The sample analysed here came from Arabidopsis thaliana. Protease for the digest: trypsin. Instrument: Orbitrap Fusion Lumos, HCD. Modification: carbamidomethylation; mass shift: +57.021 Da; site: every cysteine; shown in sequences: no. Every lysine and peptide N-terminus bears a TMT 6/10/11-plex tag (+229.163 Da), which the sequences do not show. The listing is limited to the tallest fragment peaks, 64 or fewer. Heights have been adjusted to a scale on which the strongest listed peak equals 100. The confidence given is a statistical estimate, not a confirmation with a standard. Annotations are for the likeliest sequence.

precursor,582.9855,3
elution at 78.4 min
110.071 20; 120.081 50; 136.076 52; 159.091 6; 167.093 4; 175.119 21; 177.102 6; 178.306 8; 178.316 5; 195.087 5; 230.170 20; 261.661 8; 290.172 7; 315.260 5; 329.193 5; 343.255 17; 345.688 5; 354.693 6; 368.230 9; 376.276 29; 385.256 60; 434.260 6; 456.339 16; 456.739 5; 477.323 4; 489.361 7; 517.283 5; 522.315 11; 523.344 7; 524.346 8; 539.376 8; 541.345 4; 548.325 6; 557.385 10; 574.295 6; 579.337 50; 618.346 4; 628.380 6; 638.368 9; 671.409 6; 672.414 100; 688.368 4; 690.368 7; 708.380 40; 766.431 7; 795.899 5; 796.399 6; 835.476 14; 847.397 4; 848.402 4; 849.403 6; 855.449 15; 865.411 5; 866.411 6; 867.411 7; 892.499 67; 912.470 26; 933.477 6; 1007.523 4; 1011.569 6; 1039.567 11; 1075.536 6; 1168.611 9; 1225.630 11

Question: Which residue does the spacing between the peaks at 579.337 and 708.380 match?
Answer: Peak-to-peak difference 129.043; matches glutamate (E), residue mass 129.043.

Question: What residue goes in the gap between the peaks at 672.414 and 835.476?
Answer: The spacing of 163.062 matches tyrosine (Y), whose residue mass is 163.063.

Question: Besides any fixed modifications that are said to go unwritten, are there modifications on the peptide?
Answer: No reportable modification.

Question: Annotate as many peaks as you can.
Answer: 175.119 y1, 385.256 y3, 522.315 y4, 261.661 y4 2+, 579.337 y5, 290.172 y5 2+, 708.380 y6, 354.693 y6 2+, 855.449 y7, 912.470 y8, 456.739 y8 2+, 1075.536 y9, 343.255 b1, 456.339 b2, 557.385 b3, 672.414 b4, 835.476 b5, 892.499 b6, 1039.567 b7, 1168.611 b8, 1225.630 b9, 368.230 y3-NH3, 690.368 y6-H2O, 345.688 y6-H2O 2+, 539.376 b3-H2O, 315.260 a1, 1011.569 a7, 167.093 GH-CO internal, 195.087 GH internal, 110.071 imm H, 120.081 imm F, 136.076 imm Y, 230.170 tag ion

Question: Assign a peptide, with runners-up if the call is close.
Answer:
- ILTDYGFEGHPLR (secure, 99%)

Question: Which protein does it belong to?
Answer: NADH dehydrogenase [ubiquinone] iron-sulfur protein 3 (NAD9, Q95748), residues 132 to 144.